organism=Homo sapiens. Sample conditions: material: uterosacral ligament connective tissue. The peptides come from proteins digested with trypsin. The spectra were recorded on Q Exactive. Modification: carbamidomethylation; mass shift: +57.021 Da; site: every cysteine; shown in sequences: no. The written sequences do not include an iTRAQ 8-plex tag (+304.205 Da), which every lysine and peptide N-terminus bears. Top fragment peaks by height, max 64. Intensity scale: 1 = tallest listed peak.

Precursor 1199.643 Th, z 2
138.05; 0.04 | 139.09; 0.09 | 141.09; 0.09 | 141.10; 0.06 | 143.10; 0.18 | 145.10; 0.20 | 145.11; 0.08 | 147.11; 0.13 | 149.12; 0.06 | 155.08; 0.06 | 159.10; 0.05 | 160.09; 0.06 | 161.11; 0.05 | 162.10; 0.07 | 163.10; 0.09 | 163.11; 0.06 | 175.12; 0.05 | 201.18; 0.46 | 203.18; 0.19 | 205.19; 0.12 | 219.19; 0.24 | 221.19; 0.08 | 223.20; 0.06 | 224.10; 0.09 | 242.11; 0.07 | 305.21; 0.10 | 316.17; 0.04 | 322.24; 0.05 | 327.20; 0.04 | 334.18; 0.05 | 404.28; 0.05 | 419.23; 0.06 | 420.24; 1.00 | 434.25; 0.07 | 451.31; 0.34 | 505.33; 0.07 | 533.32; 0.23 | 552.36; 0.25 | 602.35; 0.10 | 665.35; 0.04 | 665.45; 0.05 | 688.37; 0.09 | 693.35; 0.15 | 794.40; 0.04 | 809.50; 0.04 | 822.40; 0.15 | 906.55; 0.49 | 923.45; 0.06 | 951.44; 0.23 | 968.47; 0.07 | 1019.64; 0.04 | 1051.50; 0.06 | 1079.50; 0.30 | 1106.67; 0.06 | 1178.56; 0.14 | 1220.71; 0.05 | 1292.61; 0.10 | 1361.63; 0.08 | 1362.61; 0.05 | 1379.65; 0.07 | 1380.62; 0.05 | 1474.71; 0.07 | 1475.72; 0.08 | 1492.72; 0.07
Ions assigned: y1 at 451.31 | y2 at 552.36 | y3 at 665.45 | y5 at 809.50 | y6 at 906.55 | y7 at 1019.64 | y8 at 1106.67 | y9 at 1220.71 | b1 at 420.24 | b2 at 533.32 | b3 at 693.35 | b4 at 822.40 | b5 at 951.44 | b6 at 1079.50 | b7 at 1178.56 | b8 at 1292.61 | b9 at 1379.65 | b10 at 1492.72 | y9-NH3++ at 602.35 | b9-H2O at 1361.63 | b9-NH3 at 1362.61 | b10-H2O at 1474.71 | a2 at 505.33 | a3 at 665.35 | a4 at 794.40 | a5 at 923.45 | a6 at 1051.50 | PG internal at 155.08 | PGS-H2O internal at 224.10 | PGS internal at 242.11 | whole tag at 305.21 | b10-H2O iso1 at 1475.72
Potential peptides:
  DICEEQVNSLPGSITK (99%)
Chemical formula: C88[13C]14H172N26[15N]2O35S
Explained intensity: 61%
Bonds covered: 14 of 15
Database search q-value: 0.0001
From protein: Complement C3 (C3, P01024)
Residues: 1156-1171
Organism: Homo sapiens